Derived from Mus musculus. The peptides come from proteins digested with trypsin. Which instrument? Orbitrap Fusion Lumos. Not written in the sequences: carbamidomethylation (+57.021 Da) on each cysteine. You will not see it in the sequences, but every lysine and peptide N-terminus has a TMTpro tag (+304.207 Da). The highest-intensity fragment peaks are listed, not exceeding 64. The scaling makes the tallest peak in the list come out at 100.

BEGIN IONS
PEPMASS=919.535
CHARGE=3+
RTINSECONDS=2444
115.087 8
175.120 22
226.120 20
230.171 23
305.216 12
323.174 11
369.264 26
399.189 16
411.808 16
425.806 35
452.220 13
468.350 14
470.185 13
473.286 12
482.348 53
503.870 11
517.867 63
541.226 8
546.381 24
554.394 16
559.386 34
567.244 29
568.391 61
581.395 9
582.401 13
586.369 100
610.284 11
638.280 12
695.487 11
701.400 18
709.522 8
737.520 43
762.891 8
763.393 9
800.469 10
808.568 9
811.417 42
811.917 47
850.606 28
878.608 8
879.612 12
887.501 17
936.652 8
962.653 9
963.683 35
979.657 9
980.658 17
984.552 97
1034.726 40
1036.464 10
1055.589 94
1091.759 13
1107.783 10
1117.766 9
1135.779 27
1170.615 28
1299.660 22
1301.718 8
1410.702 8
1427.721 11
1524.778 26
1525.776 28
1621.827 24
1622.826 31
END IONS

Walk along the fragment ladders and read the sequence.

The precursor appears at m/z 919.535 with charge 3+; its neutral mass is 2755.583 Da.

Take water plus a proton (19.018) as the start and read the y series from the C-terminus:
y1 175.120: +156.102 = R
y? 473.286: +298.166 = an unassigned stretch
y? 586.369: +113.083 = L/I
y? 701.400: +115.031 = D
y? 800.469: +99.069 = V
y? 887.501: +87.032 = S
y? 984.552: +97.051 = P
y? 1055.589: +71.037 = A
y? 1170.615: +115.026 = D
y? 1299.660: +129.045 = E
y? 1427.721: +128.061 = Q
y? 1524.778: +97.057 = P
y? 1621.827: +97.049 = P
Whole peptide (MH+) minus the last y ion: 1134.76 = an unassigned stretch

Stepping through the b ions from the N-terminus, beginning from a proton (1.007):
b1 737.520: +736.513 = K(+304.21) with the terminal +304.21
b2 850.606: +113.086 = L/I
b3 963.683: +113.077 = L/I
b4 1034.726: +71.043 = A
b5 1135.779: +101.053 = T

What the steps support is KLLATPPQEDAPSVDL<298.166>R; they leave the rest open. I and L are not distinguished.

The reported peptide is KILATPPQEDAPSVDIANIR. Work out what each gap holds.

298.166 Da is ANI, whose residues add up to 298.164.
Whole peptide: calculated 2755.573 Da, measured 2755.583.

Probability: 0.99
Explained peaks: y1+ (175.120); y4+ (473.286); y5+ (586.369); y6+ (701.400); y7+ (800.469); y8+ (887.501); y9+ (984.552); y10+ (1055.589); y11+ (1170.615); y12+ (1299.660); y13+ (1427.721); y14+ (1524.778); y14++ (762.891); y15+ (1621.827); y15++ (811.417); b1+ (737.520); b1++ (369.264); b2+ (850.606); b2++ (425.806); b3+ (963.683); b3++ (482.348); b4+ (1034.726); b4++ (517.867); b5+ (1135.779); b5++ (568.391); y13-NH3+ (1410.702); b5-H2O+ (1117.766); b5-H2O++ (559.386); a1+ (709.522); a5+ (1107.783); internal-PQ (226.120); internal-PPQ (323.174); internal-PSVD (399.189); internal-PPQE (452.220); internal-PQEDA (541.226); internal-PPQED (567.244); internal-PPQEDA (638.280); tag ion (305.216); y14++ isotope (763.393); y15++ isotope (811.917); y14+ isotope (1525.776); y15+ isotope (1622.826)